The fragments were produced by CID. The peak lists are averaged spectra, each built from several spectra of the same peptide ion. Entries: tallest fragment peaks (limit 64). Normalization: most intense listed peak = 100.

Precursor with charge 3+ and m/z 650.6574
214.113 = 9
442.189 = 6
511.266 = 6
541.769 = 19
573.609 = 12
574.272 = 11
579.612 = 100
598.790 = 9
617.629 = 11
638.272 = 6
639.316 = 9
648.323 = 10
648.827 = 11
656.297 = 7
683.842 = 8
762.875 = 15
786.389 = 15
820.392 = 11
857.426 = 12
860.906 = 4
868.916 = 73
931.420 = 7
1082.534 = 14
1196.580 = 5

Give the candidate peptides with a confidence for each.
VNPDGTAVNPQAFQQHAR
Confidence: 0.99
Other candidates: none

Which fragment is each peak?
214.11 b2
442.19 int PDGTA
511.27 y4
541.77 y9²⁺
579.61 y16³⁺
598.79 y10²⁺
617.63 y17³⁺
638.27 b7-NH3
639.32 y5
648.32 y11²⁺
648.83 y11²⁺ iso1
683.84 y12²⁺
762.88 y14²⁺
786.39 y6
820.39 y15²⁺
857.43 y7
868.92 y16²⁺
1082.53 y9
1196.58 y10